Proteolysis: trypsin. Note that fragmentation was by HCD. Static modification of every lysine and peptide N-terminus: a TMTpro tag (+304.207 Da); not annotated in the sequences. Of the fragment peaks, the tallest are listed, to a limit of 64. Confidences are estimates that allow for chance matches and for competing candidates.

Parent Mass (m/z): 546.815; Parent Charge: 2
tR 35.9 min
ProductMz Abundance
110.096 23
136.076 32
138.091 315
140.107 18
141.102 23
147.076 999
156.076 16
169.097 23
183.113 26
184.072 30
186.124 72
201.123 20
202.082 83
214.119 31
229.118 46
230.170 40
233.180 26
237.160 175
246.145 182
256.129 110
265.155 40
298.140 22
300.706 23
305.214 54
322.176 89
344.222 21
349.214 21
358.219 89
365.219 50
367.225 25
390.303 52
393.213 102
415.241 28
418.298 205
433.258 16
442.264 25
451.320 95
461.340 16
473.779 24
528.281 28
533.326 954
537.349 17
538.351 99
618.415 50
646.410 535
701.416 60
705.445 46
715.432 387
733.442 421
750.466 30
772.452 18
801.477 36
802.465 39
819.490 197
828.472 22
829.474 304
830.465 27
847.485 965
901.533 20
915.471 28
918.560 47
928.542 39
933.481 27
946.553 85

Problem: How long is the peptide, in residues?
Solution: Peptide length = 7 residues.

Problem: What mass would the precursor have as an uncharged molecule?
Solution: From (m/z − 1.00728) × 2 we get 1091.615 Da.

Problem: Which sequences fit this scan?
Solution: LDLSNVQ
Est. probability: 99%

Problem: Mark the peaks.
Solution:
y1	147.076
b5	847.485
b2	533.326
b3	646.410
b4	733.442
b4-18	715.432
b5-18	829.474
b1	418.298
a5	819.490
y2	246.145
b6	946.553
internal SN	202.082
internal NV-28	186.124
whole tag	305.214
a1	390.303
a3	618.415
a6	918.560
a4	705.445
y2-17	229.118
b6-18	928.542
internal NV	214.119
internal SN-18	184.072
b5-17	830.465
internal LS-18	183.113
internal LS	201.123